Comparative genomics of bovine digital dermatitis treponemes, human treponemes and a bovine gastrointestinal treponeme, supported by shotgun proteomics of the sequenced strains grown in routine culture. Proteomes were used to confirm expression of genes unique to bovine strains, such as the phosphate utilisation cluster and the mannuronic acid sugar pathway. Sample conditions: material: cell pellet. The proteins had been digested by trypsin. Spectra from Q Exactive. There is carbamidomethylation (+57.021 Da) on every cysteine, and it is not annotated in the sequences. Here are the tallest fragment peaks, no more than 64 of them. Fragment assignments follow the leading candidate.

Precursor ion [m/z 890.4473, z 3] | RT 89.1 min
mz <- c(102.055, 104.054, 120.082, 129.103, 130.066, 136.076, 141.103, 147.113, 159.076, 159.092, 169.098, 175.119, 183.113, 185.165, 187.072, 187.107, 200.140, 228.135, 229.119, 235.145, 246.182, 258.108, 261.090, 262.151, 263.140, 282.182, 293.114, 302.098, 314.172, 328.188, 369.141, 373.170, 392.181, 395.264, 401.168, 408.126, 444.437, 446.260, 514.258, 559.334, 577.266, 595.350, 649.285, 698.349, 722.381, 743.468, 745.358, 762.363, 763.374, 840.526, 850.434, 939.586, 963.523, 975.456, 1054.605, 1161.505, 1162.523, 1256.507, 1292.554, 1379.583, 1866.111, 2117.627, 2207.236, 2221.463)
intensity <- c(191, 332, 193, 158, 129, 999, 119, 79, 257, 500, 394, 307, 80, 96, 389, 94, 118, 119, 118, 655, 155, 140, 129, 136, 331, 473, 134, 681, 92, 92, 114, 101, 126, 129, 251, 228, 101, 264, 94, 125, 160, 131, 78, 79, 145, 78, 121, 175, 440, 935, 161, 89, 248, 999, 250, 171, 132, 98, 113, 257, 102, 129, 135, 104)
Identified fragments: 147.113 -> y1; 246.182 -> y2; 446.260 -> y4; 743.468 -> y7; 840.526 -> y8; 939.586 -> y9; 1054.605 -> y10; 263.140 -> b2; 392.181 -> b3; 649.285 -> b5; 762.363 -> b6; 1256.507 -> b10; 129.103 -> y1-H2O; 235.145 -> a2; 282.182 -> PAI internal; 314.172 -> IAE internal; 328.188 -> VLD internal; 395.264 -> PAII internal; 408.126 -> M[+15.9949]ME internal; 102.055 -> imm(E); 104.054 -> imm(M); 136.076 -> imm(Y)
Best hit: VYEEQISM[+15.9949]MEM[+15.9949]VLDVPAIIAEVK
Confidence: 45%
Not ruled out: VYEEQISMM[+15.9949]EM[+15.9949]VLDVPAIIAEVK (confidence 45%); VYEEQISM[+15.9949]M[+15.9949]EMVLDVPAIIAEVK (confidence 10%)
The fragments leave the site open.
From protein: Glycine/sarcosine/betaine reductase complex component A (HMPREF9195_02118, A0AA87TE84) | Position in protein: 76-98
Likely interfering peptide: DADVLYTDIWVSMGEPDSVWESR [z=3] - 175.119 -> y1; 187.072 -> b2; 262.151 -> y2; 302.098 -> b3; 401.168 -> b4; 763.374 -> y6; 975.456 -> y8; 1292.554 -> y11; 1379.583 -> y12